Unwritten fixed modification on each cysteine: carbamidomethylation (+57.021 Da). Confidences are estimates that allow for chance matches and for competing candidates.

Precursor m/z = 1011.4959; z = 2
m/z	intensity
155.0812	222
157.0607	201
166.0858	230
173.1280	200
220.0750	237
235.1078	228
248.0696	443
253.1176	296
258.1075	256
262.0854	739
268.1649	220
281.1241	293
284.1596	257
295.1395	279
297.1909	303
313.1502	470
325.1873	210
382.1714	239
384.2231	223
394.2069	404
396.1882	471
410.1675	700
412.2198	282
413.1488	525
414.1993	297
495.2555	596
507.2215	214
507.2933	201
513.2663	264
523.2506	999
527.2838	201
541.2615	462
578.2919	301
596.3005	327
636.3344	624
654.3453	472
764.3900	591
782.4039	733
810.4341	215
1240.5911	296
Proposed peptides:
1) ESGPGILQPSQTLSLTCSF 90%
Mods: only the fixed ones
Molecular formula: C87H140N22O31S
Theoretical neutral mass: 2020.9776 Da
Share of listed intensity explained: 66%
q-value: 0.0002
Identified fragments: b6-H2O = 523.2506, internal-TC = 262.0854, b8 = 782.4039, b5-H2O = 410.1675, b7-H2O = 636.3344, b8-H2O = 764.3900, y3 = 413.1488, b7 = 654.3453, internal-QPS = 313.1502, b6 = 541.2615, internal-CS = 248.0696, internal-PSQT = 414.1993, y11 = 1240.5911, y2 = 253.1176, internal-QPS-H2O = 295.1395, a6 = 513.2663, internal-CS-CO = 220.0750, y1 = 166.0858, y2-H2O = 235.1078, internal-GP = 155.0812, internal-PGI = 268.1649, internal-GPGI = 325.1873, internal-PSQTL = 527.2838

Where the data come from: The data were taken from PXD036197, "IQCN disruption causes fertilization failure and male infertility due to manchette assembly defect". Sample organism: Mus musculus. The study examines how loss of the IQ-motif protein IQCN causes sperm head defects and fertilization failure. Calmodulin was immunoprecipitated from testes of wild-type and Iqcn knockout mice (two per group) and co-precipitated proteins were quantified label-free by LC-MS to find calmodulin-binding proteins altered by IQCN loss. Proteins were subjected to digestion with trypsin. The mass spectrometer used for acquisition was Q Exactive HF. Peaks come from MaxQuant's processed lists, in which most multiply charged fragments are given as 1+.